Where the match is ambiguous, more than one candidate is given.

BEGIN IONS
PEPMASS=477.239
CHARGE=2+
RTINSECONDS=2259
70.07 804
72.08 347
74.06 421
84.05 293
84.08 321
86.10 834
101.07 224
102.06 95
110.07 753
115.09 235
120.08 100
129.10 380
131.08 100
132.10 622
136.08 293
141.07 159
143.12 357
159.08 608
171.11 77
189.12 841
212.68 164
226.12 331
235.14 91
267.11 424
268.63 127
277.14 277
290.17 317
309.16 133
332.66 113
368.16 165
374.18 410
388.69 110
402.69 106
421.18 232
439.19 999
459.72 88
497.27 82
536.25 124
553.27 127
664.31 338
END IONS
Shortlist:
1) HETAPQTGL: 99%
Modifications: none
Chemical formula: C40H64N12O15
Bond coverage: 7 of 8
From protein: Transport and Golgi organization protein 6 homolog (TANGO6, Q9C0B7)
Organism: Homo sapiens
Neutral mass: 952.463 Da
Order not fixed by the main ion series: H1-E2
What each peak is: {"immonium P": 70.07, "immonium T": 74.06, "immonium E-H2O": 84.05, "immonium L/I": 86.10, "immonium Q": 101.07, "immonium E": 102.06, "immonium H": 110.07, "internal TG-CO": 131.08, "y1": 132.10, "internal TG-H2O": 141.07, "internal TG": 159.08, "y2-H2O": 171.11, "y2": 189.12, "internal PQ": 226.12, "b2": 267.11, "b5²⁺": 268.63, "y3": 290.17, "b6²⁺": 332.66, "b3": 368.16, "b7-H2O²⁺": 374.18, "b8-H2O²⁺": 402.69, "b4-H2O": 421.18, "b4": 439.19, "y5-H2O": 497.27, "b5": 536.25, "b6": 664.31}

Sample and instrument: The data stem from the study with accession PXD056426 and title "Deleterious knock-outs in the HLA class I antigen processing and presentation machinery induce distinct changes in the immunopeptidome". The sample originates from Homo sapiens. Conditions of this sample: strain: HAP1; material: cultured cells; extract: HLA class I immunopeptides (W6/32 immunoprecipitation). Take into account that no protease digestion was applied to these peptides. Instrument = Q Exactive HF; fragmentation = HCD.